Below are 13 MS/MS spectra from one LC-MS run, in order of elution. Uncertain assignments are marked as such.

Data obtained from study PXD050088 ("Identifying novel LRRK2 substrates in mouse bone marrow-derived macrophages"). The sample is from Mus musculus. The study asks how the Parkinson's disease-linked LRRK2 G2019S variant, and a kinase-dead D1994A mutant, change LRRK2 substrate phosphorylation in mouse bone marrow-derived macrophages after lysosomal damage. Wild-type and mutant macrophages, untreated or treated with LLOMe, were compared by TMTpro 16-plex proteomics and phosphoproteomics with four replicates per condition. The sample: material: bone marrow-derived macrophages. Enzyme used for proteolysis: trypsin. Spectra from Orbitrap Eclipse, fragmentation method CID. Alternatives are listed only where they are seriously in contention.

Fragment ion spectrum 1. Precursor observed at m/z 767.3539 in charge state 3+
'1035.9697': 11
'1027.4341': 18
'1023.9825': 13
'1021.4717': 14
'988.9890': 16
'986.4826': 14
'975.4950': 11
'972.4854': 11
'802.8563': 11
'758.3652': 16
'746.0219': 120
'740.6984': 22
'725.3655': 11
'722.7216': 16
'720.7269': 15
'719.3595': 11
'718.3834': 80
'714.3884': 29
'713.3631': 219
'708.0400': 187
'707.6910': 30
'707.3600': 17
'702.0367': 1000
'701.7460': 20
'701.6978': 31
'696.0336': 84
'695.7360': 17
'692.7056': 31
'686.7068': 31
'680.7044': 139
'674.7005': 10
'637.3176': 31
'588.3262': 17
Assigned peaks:
588.3262 → y7-H3PO4(2+)
637.3176 → y7(2+)
719.3595 → y9-H3PO4(2+)
746.0219 → precursor-CH4SO(3+)
802.8563 → y10-H3PO4(2+)
1027.4341 → b5
Interpretation: (+304.21)-RHS(+79.97)M(+15.99)DRQNS(+79.97)QEK(+304.21)
Confidence: 90%
Error: -1.2 ppm; Matched intensity: 9%

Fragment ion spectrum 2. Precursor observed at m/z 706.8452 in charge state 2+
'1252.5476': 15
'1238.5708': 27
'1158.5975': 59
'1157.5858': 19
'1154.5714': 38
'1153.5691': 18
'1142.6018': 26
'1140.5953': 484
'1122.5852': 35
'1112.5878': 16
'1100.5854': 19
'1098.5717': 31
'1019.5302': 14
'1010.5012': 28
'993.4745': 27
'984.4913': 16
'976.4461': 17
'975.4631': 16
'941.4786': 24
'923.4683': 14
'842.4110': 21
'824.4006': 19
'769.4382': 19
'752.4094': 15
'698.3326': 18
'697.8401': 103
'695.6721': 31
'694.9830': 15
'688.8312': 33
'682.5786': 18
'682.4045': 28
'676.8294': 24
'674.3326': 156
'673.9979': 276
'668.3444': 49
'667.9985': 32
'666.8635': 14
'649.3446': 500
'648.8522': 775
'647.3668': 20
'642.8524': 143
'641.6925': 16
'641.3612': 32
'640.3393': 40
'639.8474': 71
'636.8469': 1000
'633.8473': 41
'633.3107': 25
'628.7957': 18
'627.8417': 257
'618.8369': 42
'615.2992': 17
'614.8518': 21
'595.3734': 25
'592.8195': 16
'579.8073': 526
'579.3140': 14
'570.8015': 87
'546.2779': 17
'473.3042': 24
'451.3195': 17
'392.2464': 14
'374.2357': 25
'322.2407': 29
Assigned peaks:
392.2464 → b1
473.3042 → b2-H2O
570.8015 → b8-H3PO4(2+)
647.3668 → b4-H2O
697.8401 → precursor-H2O(2+)
698.3326 → precursor-NH3(2+)
752.4094 → b5
824.4006 → y7-H3PO4
923.4683 → y8-H3PO4
984.4913 → b7-H3PO4
1140.5953 → b8-H3PO4
1238.5708 → b8
Interpretation: (+304.21)-SVSSSS(+79.97)YRR
Confidence: 40%
Close rivals: (+304.21)-S(+79.97)VSSSSYRR (20%); (+304.21)-SVSS(+79.97)SSYRR (15%); (+304.21)-SVS(+79.97)SSSYRR (10%)
Too few site-determining ions to place the modification firmly.

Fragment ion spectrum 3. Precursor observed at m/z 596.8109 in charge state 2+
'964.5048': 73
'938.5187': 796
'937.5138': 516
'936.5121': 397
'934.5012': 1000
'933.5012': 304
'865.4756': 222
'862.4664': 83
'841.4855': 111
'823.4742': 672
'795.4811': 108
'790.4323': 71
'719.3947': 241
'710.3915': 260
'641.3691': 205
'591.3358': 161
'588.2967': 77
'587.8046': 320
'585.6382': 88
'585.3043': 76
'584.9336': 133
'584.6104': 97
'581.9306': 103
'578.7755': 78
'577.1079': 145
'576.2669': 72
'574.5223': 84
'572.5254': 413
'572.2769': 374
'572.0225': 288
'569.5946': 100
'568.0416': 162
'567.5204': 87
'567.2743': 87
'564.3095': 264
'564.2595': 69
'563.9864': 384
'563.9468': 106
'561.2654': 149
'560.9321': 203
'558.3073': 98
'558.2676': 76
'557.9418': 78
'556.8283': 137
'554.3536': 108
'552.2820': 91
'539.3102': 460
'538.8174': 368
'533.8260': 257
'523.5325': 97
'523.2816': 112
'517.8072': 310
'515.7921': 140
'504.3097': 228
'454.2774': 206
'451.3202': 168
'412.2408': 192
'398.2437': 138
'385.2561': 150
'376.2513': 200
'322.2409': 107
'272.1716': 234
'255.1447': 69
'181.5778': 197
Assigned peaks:
255.1447 → y2-NH3
272.1716 → y2
376.2513 → b1
385.2561 → y3
412.2408 → b5-H3PO4(2+)
454.2774 → y4-H3PO4
504.3097 → b2
587.8046 → precursor-H2O(2+)
588.2967 → precursor-NH3(2+)
591.3358 → y5-H3PO4
641.3691 → b3
710.3915 → b4-H3PO4
719.3947 → y6-H3PO4
823.4742 → b5-H3PO4
Interpretation: (+304.21)-AQHS(+79.97)LPR
Confidence: 99%
Error: -1.1 ppm; Matched intensity: 24%

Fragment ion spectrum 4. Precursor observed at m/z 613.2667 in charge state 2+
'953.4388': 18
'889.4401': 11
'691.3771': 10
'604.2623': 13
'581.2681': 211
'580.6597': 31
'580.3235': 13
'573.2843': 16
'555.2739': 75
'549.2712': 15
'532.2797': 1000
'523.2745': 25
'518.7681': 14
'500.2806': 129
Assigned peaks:
581.2681 → precursor-CH4SO(2+)
604.2623 → precursor-H2O(2+)
691.3771 → b4-H3PO4
953.4388 → b6-H3PO4
Interpretation: (+304.21)-M(+15.99)GLS(+79.97)M(+15.99)DR
Confidence: 90%
Error: -1.3 ppm; Matched intensity: 16%

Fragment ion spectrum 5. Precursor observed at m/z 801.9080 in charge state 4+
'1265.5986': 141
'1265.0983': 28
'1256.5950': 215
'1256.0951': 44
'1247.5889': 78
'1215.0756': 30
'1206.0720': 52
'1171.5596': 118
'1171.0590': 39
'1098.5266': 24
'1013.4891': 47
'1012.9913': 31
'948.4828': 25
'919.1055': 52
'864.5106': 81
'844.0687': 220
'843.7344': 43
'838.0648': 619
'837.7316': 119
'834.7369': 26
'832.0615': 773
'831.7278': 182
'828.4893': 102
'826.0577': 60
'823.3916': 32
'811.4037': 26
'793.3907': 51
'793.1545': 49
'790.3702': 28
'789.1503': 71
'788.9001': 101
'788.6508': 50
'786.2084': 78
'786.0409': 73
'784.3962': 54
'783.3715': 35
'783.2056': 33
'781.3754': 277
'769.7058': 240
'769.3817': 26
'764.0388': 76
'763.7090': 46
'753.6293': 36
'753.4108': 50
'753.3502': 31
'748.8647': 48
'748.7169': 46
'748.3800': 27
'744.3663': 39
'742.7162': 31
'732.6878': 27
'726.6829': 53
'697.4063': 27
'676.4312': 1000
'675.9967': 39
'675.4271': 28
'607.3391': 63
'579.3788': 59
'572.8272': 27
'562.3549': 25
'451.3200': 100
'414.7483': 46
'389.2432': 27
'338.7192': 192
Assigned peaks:
338.7192 → y3(2+)
389.2432 → y4(2+)
451.3200 → y1
562.3549 → y2-NH3
572.8272 → b7(2+)
579.3788 → y2
607.3391 → b8-H3PO4(2+)
676.4312 → y3
769.3817 → b10(2+)
843.7344 → b20(3+)
864.5106 → y5
1012.9913 → b15(2+)
1013.4891 → b15(2+)+i
1098.5266 → b17-NH3(2+)
1171.0590 → b18(2+)
1206.0720 → b19-NH3(2+)
1256.0951 → b20-H2O(2+)
1256.5950 → b20-NH3(2+)
1265.0983 → b20(2+)
Interpretation: (+304.21)-RAQQRAES(+79.97)PETSAVESTQSTPQK(+304.21)
Confidence: 85%
Close rivals: anything else (15%)
Error: -1.2 ppm; Matched intensity: 33%

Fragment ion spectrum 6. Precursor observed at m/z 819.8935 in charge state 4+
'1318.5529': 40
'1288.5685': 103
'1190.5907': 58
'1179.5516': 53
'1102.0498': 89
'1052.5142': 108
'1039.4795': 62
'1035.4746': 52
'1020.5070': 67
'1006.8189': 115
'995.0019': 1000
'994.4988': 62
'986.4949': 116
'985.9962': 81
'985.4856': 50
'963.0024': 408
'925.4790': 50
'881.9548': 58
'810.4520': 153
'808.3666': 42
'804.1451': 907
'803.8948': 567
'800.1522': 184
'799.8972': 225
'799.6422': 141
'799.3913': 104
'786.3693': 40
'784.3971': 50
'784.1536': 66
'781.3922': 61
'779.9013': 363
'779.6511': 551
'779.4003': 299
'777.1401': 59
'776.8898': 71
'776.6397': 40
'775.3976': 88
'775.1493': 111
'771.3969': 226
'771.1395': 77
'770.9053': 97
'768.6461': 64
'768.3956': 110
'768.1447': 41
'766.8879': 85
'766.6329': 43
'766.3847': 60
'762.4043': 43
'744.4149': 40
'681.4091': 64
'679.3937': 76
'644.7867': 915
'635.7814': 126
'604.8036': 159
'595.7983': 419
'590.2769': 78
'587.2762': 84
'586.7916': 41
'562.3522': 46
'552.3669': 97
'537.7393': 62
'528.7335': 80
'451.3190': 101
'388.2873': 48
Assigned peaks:
451.3190 → y1
528.7335 → b6-H2O(2+)
537.7393 → b6(2+)
552.3669 → y2
587.2762 → b7(2+)
595.7983 → b8-H3PO4(2+)
635.7814 → b8-H2O(2+)
644.7867 → b8(2+)
679.3937 → y6(2+)
681.4091 → y3
803.8948 → precursor-CH4SO(4+)
804.1451 → precursor-CH4SO(4+)+i
810.4520 → y4
881.9548 → y9(2+)
925.4790 → y5
963.0024 → y11-CH4SO(2+)
985.9962 → y11-H2O(2+)
986.4949 → y11-NH3(2+)
995.0019 → y11(2+)
1052.5142 → y12(2+)
1102.0498 → y13(2+)
1190.5907 → b8-H3PO4
1288.5685 → b8
Interpretation: (+304.21)-GRS(+79.97)C(+57.02)TQVDPEM(+15.99)EEK(+304.21)DEETK(+304.21)
Confidence: 60%
Close rivals: (+304.21)-GRSC(+57.02)T(+79.97)QVDPEM(+15.99)EEK(+304.21)DEETK(+304.21) (40%)
Too few site-determining ions to place the modification firmly.

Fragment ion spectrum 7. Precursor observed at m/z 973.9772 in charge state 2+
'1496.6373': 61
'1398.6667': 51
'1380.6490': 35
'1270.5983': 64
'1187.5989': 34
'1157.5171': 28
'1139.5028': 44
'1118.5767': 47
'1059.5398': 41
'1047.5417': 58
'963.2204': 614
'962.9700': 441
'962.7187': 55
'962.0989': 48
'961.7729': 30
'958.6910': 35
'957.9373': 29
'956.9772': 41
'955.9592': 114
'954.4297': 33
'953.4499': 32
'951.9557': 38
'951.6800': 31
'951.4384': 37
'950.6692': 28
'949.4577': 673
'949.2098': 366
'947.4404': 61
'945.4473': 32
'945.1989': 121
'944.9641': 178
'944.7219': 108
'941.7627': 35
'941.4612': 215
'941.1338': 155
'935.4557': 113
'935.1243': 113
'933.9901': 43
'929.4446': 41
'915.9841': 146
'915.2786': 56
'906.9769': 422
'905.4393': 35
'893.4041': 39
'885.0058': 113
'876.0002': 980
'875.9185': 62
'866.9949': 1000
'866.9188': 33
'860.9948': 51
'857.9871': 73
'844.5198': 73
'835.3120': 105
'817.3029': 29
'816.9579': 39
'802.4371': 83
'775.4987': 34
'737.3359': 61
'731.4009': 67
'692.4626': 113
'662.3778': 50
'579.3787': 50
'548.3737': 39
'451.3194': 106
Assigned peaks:
451.3194 → y1
579.3787 → y2
662.3778 → b3
692.4626 → y3
731.4009 → b4-H3PO4
775.4987 → y4-H3PO4
802.4371 → b5-H3PO4
1047.5417 → y6
1118.5767 → y7
1157.5171 → b8-H3PO4
1187.5989 → y8-H3PO4
1270.5983 → b9-H3PO4
1398.6667 → b10-H3PO4
1496.6373 → b10
Interpretation: (+304.21)-QTQS(+79.97)ASST(+79.97)LQK(+304.21)
Confidence: 50%
Close rivals: (+304.21)-QTQS(+79.97)ASS(+79.97)TLQK(+304.21) (20%); (+304.21)-QTQS(+79.97)AS(+79.97)STLQK(+304.21) (15%)
Too few site-determining ions to place the modification firmly.

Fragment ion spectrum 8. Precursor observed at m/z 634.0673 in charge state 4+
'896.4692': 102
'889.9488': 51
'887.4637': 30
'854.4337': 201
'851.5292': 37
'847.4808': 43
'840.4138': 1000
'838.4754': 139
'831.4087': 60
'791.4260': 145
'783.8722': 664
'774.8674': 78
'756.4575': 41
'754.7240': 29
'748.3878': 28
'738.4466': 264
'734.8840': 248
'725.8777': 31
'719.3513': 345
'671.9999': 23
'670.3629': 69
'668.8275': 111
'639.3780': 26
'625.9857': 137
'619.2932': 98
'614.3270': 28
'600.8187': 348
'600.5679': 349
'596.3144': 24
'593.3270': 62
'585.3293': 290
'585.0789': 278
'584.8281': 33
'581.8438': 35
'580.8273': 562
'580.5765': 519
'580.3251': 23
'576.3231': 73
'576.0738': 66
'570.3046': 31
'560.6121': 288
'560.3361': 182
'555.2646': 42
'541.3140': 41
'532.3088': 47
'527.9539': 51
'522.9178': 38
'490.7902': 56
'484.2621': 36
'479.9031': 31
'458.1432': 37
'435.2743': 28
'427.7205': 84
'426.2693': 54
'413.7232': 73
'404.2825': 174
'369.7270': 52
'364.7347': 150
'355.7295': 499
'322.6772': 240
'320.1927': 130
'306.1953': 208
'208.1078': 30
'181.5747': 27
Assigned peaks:
322.6772 → y5(2+)
404.2825 → b1
479.9031 → y11(3+)
522.9178 → y12(3+)
555.2646 → y8(2+)
560.3361 → b3-H3PO4
560.6121 → y13(3+)
570.3046 → y9-H3PO4(2+)
619.2932 → y9(2+)
625.9857 → y15(3+)
668.8275 → y10(2+)
670.3629 → y11-H3PO4(2+)
719.3513 → y11(2+)
734.8840 → y12-H3PO4(2+)
756.4575 → b5-H3PO4
774.8674 → y12-H2O(2+)
783.8722 → y12(2+)
791.4260 → y13-H3PO4(2+)
831.4087 → y13-H2O(2+)
840.4138 → y13(2+)
854.4337 → b5
889.9488 → y14(2+)
896.4692 → b13-H3PO4(2+)
Interpretation: (+304.21)-VSS(+79.97)PVLETVQQRT(+79.97)PSRER
Confidence: 70%
Close rivals: (+304.21)-VS(+79.97)SPVLETVQQRT(+79.97)PSRER (15%); (+304.21)-VSS(+79.97)PVLETVQQRTPS(+79.97)RER (10%)
Too few site-determining ions to place the modification firmly.

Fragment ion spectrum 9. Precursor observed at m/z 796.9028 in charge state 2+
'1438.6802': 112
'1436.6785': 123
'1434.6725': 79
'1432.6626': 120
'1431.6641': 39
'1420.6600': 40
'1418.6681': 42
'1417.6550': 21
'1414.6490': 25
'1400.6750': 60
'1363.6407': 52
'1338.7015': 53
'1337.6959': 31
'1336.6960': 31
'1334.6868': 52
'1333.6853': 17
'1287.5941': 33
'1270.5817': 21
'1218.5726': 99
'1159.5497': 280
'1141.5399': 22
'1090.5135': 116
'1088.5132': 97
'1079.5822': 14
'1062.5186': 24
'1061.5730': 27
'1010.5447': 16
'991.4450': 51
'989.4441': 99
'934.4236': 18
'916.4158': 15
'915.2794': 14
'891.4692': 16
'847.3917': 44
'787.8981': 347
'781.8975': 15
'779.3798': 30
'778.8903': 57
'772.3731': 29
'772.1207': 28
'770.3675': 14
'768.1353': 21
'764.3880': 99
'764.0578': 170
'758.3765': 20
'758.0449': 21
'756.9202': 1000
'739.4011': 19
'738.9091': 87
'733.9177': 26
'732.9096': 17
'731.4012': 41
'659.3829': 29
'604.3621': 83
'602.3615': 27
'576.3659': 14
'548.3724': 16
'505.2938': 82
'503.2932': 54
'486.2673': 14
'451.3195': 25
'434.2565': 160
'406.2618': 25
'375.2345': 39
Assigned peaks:
375.2345 → y3
406.2618 → a1
434.2565 → b1
486.2673 → y4-NH3
503.2932 → y4
505.2938 → b2
576.3659 → a3
602.3615 → y5
604.3621 → b3
659.3829 → y6
787.8981 → precursor-H2O(2+)
847.3917 → b4
916.4158 → b5-H2O
934.4236 → b5
989.4441 → y8
991.4450 → b6
1062.5186 → a7
1088.5132 → y9
1090.5135 → b7
1141.5399 → y10-H2O
1159.5497 → y10
1218.5726 → b8
1287.5941 → b9-H2O
1400.6750 → b10-H2O
Interpretation: (+304.21)-EAVY(+79.97)SGVQSLR
Confidence: 99%
Error: -1.3 ppm; Matched intensity: 41%

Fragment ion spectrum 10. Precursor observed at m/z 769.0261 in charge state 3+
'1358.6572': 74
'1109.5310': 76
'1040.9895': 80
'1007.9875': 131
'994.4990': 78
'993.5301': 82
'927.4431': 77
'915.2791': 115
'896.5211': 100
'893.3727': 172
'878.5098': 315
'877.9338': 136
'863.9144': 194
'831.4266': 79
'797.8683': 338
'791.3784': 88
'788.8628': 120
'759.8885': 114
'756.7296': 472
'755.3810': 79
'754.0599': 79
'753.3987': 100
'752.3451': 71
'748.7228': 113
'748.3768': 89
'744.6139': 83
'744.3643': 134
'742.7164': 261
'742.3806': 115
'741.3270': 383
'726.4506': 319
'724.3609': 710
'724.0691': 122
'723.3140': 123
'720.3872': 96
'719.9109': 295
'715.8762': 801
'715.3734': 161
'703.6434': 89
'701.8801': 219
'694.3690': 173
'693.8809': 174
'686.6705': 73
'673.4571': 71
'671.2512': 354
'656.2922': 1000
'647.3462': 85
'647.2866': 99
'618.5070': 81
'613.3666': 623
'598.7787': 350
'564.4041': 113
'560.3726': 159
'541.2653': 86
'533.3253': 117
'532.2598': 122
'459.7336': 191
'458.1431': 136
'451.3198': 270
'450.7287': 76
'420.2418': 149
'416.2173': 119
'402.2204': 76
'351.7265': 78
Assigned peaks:
416.2173 → b5(2+)
450.7287 → b6-H2O(2+)
459.7336 → b6(2+)
532.2598 → b7-H2O(2+)
541.2653 → b7(2+)
598.7787 → b8(2+)
613.3666 → y5
647.2866 → b9-H2O(2+)
656.2922 → b9(2+)
694.3690 → b4
726.4506 → y6
741.3270 → b11-H3PO4(2+)
797.8683 → b12-H3PO4(2+)
831.4266 → b5
896.5211 → y8-H3PO4
994.4990 → y8
1109.5310 → y9
Interpretation: (+304.21)-SQSSHSYDDST(+79.97)LPLIDR
Confidence: 55%
Close rivals: (+304.21)-SQSSHSYDDS(+79.97)TLPLIDR (40%)
Too few site-determining ions to place the modification firmly.

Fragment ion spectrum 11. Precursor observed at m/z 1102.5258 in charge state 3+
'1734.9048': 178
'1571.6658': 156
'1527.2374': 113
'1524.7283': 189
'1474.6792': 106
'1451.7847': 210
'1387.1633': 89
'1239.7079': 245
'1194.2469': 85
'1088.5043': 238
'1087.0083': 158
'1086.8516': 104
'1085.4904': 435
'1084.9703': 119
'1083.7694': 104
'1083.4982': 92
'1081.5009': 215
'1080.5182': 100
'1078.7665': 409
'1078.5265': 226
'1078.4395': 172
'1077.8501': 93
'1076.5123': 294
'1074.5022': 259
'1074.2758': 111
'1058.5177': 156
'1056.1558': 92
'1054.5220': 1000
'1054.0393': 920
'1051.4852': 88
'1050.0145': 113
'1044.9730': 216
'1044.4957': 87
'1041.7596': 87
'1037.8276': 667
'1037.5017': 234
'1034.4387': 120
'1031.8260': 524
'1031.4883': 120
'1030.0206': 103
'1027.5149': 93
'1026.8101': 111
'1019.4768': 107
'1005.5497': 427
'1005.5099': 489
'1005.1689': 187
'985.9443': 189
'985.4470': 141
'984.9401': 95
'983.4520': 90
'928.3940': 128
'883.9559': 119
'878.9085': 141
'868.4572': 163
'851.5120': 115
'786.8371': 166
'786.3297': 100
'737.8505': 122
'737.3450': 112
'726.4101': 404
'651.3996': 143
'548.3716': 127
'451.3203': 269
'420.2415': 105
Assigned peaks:
420.2415 → b1
451.3203 → y1
651.3996 → y3
726.4101 → y11(2+)
737.3450 → b11-H3PO4(2+)
737.8505 → b11-H3PO4(2+)+i
786.3297 → b11(2+)
786.8371 → b11(2+)+i
851.5120 → y5
878.9085 → b14-H3PO4(2+)
984.9401 → b16-H3PO4(2+)
985.4470 → b16-H3PO4(2+)+i
985.9443 → b16-H3PO4(2+)+2i
1051.4852 → y17(2+)
1058.5177 → b7-NH3
1239.7079 → y9
1451.7847 → y11
1571.6658 → b11
1734.9048 → y14
Interpretation: (+304.21)-DQANEGRES(+79.97)AEPGEPDSSTLSLAEK(+304.21)
Confidence: 90%
Error: -1.1 ppm; Matched intensity: 24%

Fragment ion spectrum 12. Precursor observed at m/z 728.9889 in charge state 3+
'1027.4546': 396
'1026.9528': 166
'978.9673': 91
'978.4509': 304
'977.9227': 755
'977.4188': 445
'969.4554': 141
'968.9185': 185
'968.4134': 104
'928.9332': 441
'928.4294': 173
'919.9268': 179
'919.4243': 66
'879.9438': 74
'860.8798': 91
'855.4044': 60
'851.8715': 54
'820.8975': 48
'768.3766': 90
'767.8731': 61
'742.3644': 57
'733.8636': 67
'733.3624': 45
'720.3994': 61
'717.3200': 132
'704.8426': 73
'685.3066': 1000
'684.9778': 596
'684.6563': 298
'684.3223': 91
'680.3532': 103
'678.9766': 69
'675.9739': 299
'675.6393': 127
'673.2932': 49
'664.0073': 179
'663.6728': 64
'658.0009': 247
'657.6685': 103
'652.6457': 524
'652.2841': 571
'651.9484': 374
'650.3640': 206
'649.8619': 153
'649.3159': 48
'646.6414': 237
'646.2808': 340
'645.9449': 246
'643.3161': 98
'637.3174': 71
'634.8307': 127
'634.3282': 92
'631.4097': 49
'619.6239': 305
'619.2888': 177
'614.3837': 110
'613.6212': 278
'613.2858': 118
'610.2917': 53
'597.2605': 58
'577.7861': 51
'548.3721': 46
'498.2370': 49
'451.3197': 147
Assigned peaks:
577.7861 → b6(2+)
634.3282 → b7(2+)
634.8307 → b7(2+)+i
649.8619 → b8-H3PO4(2+)
650.3640 → b8-H3PO4(2+)+i
733.3624 → b9-H2O(2+)
733.8636 → b9-H2O(2+)+i
742.3644 → b9(2+)
928.4294 → b13-H3PO4(2+)
968.4134 → b13-H2O(2+)
968.9185 → b13-H2O(2+)+i
977.4188 → b13(2+)
977.9227 → b13(2+)+i
1026.9528 → b14(2+)
1027.4546 → b14(2+)+i
Interpretation: (+304.21)-FRIS(+79.97)HELESSS(+79.97)SEVN
Confidence: 25%
Close rivals: (+304.21)-FRIS(+79.97)HELESSSS(+79.97)EVN (25%); (+304.21)-FRIS(+79.97)HELESS(+79.97)SSEVN (20%); (+304.21)-FRIS(+79.97)HELES(+79.97)SSSEVN (15%)
Too few site-determining ions to place the modification firmly.

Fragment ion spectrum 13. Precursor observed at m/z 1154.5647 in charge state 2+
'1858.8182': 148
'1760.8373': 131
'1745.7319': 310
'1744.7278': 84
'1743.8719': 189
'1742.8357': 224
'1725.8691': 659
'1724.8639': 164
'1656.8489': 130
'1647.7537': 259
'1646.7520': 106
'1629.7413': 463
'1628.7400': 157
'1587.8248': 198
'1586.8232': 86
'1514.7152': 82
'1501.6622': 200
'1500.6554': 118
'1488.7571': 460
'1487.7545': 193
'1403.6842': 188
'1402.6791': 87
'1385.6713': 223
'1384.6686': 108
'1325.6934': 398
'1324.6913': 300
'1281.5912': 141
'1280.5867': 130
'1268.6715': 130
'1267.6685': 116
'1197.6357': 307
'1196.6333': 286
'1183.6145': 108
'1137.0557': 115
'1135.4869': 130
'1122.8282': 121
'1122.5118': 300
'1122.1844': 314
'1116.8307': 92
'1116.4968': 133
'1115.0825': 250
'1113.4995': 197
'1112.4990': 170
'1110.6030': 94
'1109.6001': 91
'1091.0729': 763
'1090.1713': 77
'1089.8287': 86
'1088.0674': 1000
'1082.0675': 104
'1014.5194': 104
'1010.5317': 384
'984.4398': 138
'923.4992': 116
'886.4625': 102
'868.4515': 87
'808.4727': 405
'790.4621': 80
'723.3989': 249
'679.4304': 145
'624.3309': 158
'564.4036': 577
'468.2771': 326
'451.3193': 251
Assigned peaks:
451.3193 → y1
468.2771 → b1
564.4036 → y2
624.3309 → b3-H3PO4
679.4304 → y3
723.3989 → b4-H3PO4
790.4621 → y4-H2O
808.4727 → y4
886.4625 → b5-H3PO4
923.4992 → y5
984.4398 → b5
1010.5317 → y6
1014.5194 → b7-H3PO4
1109.6001 → y7
1110.6030 → y7+i
1112.4990 → b7
1113.4995 → b7+i
1196.6333 → y8
1197.6357 → y8+i
1267.6685 → y9
1268.6715 → y9+i
1280.5867 → b9-H2O
1281.5912 → b9-H2O+i
1324.6913 → y10
1325.6934 → y10+i
1402.6791 → b11-H3PO4
1487.7545 → y11
1500.6554 → b11
1501.6622 → b11+i
1586.8232 → y12
1646.7520 → b13-H3PO4
1744.7278 → b13
Interpretation: (+304.21)-YSS(+79.97)VYGASVSDEDLK(+304.21)
Confidence: 75%
Close rivals: (+304.21)-YS(+79.97)SVYGASVSDEDLK(+304.21) (25%)
Too few site-determining ions to place the modification firmly.